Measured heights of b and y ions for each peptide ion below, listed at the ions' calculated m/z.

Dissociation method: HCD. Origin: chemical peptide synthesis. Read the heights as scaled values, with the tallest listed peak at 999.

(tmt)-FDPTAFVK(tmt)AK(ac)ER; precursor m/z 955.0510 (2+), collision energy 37
  1532.86, 20 <y11>
  1417.84, 410 <y10>
  1320.78, 20 <y9>
  1219.74, 40 <y8>
  1148.70, 40 <y7>
  1007.54, 20 <b7>
  1001.63, 30 <y6>
  908.47, 40 <b6>
  902.56, 40 <y5>
  868.00, 10 <b11^2>
  803.47, 10 <b10^2>
  761.40, 40 <b5>
  718.42, 10 <b9^2>
  709.42, 230 <y10^2>
  690.37, 30 <b4>
  682.90, 20 <b8^2>
  660.90, 10 <y9^2>
  610.37, 20 <y8^2>
  589.32, 10 <b3>
  545.30, 70 <y4>
  501.32, 10 <y6^2>
  492.27, 999 <b2>
  474.27, 30 <y3>
  377.24, 220 <b1>
  304.16, 20 <y2>
  175.12, 190 <y1>

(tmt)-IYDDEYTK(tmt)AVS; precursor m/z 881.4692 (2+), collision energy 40
  1419.68, 20 <y10>
  1256.62, 20 <y9>
  1141.59, 30 <y8>
  1129.53, 70 <b7>
  1028.48, 100 <b6>
  1026.57, 40 <y7>
  897.52, 50 <y6>
  865.41, 250 <b5>
  828.95, 10 <b10^2>
  779.41, 60 <b9^2>
  743.90, 140 <b8^2>
  736.37, 480 <b4>
  734.46, 100 <y5>
  633.41, 130 <y4>
  621.34, 420 <b3>
  506.32, 210 <b2>
  343.25, 999 <b1>

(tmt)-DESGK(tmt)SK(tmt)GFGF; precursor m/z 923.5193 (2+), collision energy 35
  1501.84, 100 <y10>
  1372.80, 150 <y9>
  1285.77, 90 <y8>
  1228.75, 50 <y7>
  1062.58, 80 <b6>
  975.55, 210 <b5>
  871.49, 270 <y6>
  840.98, 330 <b10^2>
  812.47, 360 <b9^2>
  784.46, 190 <y5>
  751.42, 999 <y10^2>
  738.93, 330 <b8^2>
  710.42, 360 <b7^2>
  686.90, 290 <y9^2>
  643.39, 110 <y8^2>
  618.29, 60 <b4>
  614.88, 30 <y7^2>
  561.27, 130 <b3>
  531.80, 30 <b6^2>
  488.28, 40 <b5^2>
  474.24, 300 <b2>
  345.20, 529 <b1>

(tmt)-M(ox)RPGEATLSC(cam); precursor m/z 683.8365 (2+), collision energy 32
  1188.62, 80 <b9>
  1101.59, 170 <b8>
  990.47, 120 <y9>
  988.51, 90 <b7>
  887.46, 40 <b6>
  834.37, 200 <y8>
  816.42, 40 <b5>
  594.82, 669 <b9^2>
  551.30, 470 <b8^2>
  533.31, 90 <b2>
  494.76, 260 <b7^2>
  480.21, 30 <y4>
  444.23, 70 <b6^2>
  408.72, 160 <b5^2>
  379.16, 110 <y3>
  377.21, 60 <b1>
  266.08, 999 <y2>
  179.05, 739 <y1>

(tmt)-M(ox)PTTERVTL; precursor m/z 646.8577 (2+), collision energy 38
  961.50, 30 <b6>
  916.51, 999 <y8>
  819.46, 60 <y7>
  805.40, 50 <b5>
  718.41, 190 <y6>
  676.35, 60 <b4>
  617.36, 120 <y5>
  581.31, 60 <b8^2>
  575.31, 70 <b3>
  530.79, 30 <b7^2>
  488.32, 240 <y4>
  481.25, 160 <b6^2>
  458.76, 40 <y8^2>
  377.21, 490 <b1>
  332.22, 20 <y3>
  233.15, 270 <y2>
  132.10, 50 <y1>

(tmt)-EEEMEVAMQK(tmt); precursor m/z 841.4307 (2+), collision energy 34
  1323.65, 160 <y9>
  1306.59, 130 <b9>
  1194.61, 150 <y8>
  1178.53, 180 <b8>
  1065.56, 200 <y7>
  1047.49, 519 <b7>
  976.45, 579 <b6>
  934.52, 220 <y6>
  877.38, 999 <b5>
  805.48, 430 <y5>
  748.34, 360 <b4>
  706.41, 699 <y4>
  635.37, 480 <y3>
  617.30, 659 <b3>
  504.33, 549 <y2>
  488.26, 519 <b2>
  376.28, 729 <y1>
  359.21, 559 <b1>

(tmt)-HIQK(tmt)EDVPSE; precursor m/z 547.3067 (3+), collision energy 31
  746.93, 40 <b9^2>
  654.89, 999 <b7^2>
  605.35, 899 <b6^2>
  547.84, 20 <b5^2>
  483.32, 20 <b4^2>
  480.31, 10 <b2>
  367.23, 30 <b1>
  332.15, 509 <y3>
  304.69, 20 <b3^2>
  235.09, 70 <y2>
  148.06, 40 <y1>

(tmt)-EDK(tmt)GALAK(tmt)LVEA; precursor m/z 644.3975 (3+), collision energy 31
  1100.69, 70 <y9>
  972.63, 70 <y7>
  888.52, 999 <b4>
  859.55, 116 <y6>
  807.51, 70 <b9^2>
  788.51, 139 <y5>
  786.99, 116 <y11^2>
  750.97, 139 <b8^2>
  729.48, 720 <y10^2>
  536.82, 256 <b6^2>
  480.28, 325 <b5^2>
  474.24, 488 <b2>
  444.76, 93 <b4^2>
  416.25, 186 <b3^2>
  359.21, 139 <b1>
  219.10, 46 <y2>

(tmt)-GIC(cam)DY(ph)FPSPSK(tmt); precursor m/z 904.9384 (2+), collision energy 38
  1409.60, 20 <y9>
  1249.52, 50 <b8>
  1162.48, 20 <b7>
  1134.54, 60 <y7>
  1065.43, 220 <b6>
  918.36, 290 <b5>
  891.51, 160 <y6>
  744.45, 899 <y5>
  675.33, 939 <b4>
  647.39, 160 <y4>
  560.36, 999 <y3>
  463.31, 120 <y2>
  400.28, 400 <b2>
  376.28, 559 <y1>
  287.19, 480 <b1>

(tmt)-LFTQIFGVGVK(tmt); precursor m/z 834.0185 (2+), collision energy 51
  1036.60, 20 <b7>
  979.58, 20 <b6>
  835.52, 30 <y6>
  832.51, 60 <b5>
  719.43, 270 <b4>
  688.46, 50 <y5>
  631.43, 30 <y4>
  591.37, 310 <b3>
  532.37, 150 <y3>
  490.32, 480 <b2>
  475.34, 50 <y2>
  376.28, 300 <y1>
  343.25, 999 <b1>

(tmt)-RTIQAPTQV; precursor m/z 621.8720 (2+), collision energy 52
  799.50, 140 <b5>
  728.46, 739 <b4>
  600.40, 689 <b3>
  499.30, 40 <b7^2>
  487.32, 250 <b2>
  448.78, 110 <b6^2>
  444.25, 20 <y4>
  400.25, 150 <b5^2>
  364.73, 999 <b4^2>
  347.19, 30 <y3>
  246.14, 80 <y2>
  118.09, 220 <y1>

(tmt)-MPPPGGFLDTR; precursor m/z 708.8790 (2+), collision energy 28
  1141.59, 50 <b9>
  1056.55, 130 <y10>
  959.49, 10 <y9>
  862.44, 10 <y8>
  709.39, 999 <b5>
  528.78, 80 <y10^2>
  480.25, 20 <y9^2>
  458.26, 10 <b2>
  361.21, 210 <b1>
  276.17, 180 <y2>

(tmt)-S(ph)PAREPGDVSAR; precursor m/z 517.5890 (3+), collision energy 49
  850.40, 40 <b5>
  830.40, 80 <y8>
  701.36, 679 <y7>
  604.30, 360 <y6>
  577.80, 110 <y11^2>
  565.26, 60 <b3>
  560.26, 80 <b8^2>
  547.28, 140 <y5>
  529.27, 50 <y10^2>
  493.75, 30 <y9^2>
  432.26, 979 <y4>
  425.70, 30 <b5^2>
  397.17, 240 <b1>
  361.18, 60 <b4^2>
  351.18, 60 <y7^2>
  333.19, 190 <y3>
  246.16, 160 <y2>
  175.12, 999 <y1>